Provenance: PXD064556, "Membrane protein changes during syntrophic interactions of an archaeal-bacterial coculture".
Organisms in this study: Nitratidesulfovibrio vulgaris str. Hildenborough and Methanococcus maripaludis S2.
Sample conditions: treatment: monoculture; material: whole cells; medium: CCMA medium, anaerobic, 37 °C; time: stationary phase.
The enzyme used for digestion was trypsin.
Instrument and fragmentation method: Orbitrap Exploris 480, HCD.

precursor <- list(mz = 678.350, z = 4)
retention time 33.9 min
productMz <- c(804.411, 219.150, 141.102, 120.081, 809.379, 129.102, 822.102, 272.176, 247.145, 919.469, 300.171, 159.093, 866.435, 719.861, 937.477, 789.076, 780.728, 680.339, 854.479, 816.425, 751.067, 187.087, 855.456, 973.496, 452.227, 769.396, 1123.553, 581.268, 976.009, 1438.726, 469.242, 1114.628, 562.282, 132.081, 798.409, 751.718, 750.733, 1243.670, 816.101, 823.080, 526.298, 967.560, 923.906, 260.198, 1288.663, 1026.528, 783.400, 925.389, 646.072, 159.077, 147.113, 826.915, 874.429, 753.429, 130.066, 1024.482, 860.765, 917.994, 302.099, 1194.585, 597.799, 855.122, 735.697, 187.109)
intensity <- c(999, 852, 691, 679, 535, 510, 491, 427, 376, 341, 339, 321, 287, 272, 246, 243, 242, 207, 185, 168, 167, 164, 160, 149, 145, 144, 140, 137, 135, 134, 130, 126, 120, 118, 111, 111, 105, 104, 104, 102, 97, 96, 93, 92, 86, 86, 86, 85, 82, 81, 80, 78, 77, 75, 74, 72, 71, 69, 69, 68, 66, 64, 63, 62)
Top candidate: LWASNSTIGKDVPFAWKEVEYGGR
Assignment confidence: 99%
Runners-up: none
Molecular formula: C125H184N32O36 | Calculated mass: 2709.3551 Da | Matched intensity: 50% | Cleavages seen: 17 of 23 | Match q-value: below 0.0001 | Protein match: Valine--tRNA ligase (valS, Q6LZP0) | Position in protein: 553-576 | Measured neutral mass: 2709.371 Da | Order taken from the database: N5-S6, G9-K10, P13-F14, Y21-R24
Interpreted peaks: y4 = 452.23, y5 = 581.27, y6 = 680.34, y7 = 809.38, y8 = 937.48, y8++ = 469.24, y9 = 1123.55, y9++ = 562.28, y10 = 1194.59, y10++ = 597.80, y12 = 1438.73, y12++ = 719.86, y13++ = 769.40, y14++ = 826.92, y16++ = 919.47, y17++ = 976.01, y18++ = 1026.53, y20+++ = 751.72, y21+++ = 780.73, y22+++ = 804.41, y23+++ = 866.44, b2 = 300.17, a2 = 272.18, internal AS = 159.08, imm. F = 120.08, imm. W = 159.09